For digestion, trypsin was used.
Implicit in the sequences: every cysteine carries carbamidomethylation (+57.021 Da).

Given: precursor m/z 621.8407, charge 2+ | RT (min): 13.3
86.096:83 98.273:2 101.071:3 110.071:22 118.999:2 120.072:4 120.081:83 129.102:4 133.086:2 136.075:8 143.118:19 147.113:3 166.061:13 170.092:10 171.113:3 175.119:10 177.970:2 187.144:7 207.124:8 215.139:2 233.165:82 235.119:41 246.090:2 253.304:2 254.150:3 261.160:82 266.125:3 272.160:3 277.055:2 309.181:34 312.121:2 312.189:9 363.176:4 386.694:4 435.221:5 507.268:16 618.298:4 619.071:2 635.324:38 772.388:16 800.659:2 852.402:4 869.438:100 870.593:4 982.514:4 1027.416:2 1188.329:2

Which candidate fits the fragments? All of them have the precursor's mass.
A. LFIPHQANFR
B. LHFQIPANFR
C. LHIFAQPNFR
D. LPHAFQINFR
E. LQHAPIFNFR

The answer is A. Matching b and y ions: 9 for A, 2 for B, 1 for C, 1 for D and 1 for E.

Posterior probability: 99%
Annotated peaks:
* 86.096 = immonium L/I
* 101.071 = immonium Q
* 110.071 = immonium H
* 120.081 = immonium F
* 175.119 = y1
* 207.124 = int(PH-CO)
* 233.165 = a2
* 235.119 = int(PH)
* 261.160 = b2
* 266.125 = int(HQ)
* 363.176 = int(PHQ)
* 386.694 = y6^2+
* 435.221 = y7^2+
* 507.268 = y4
* 618.298 = y5-NH3
* 635.324 = y5
* 772.388 = y6
* 852.402 = y7-NH3
* 869.438 = y7
* 982.514 = y8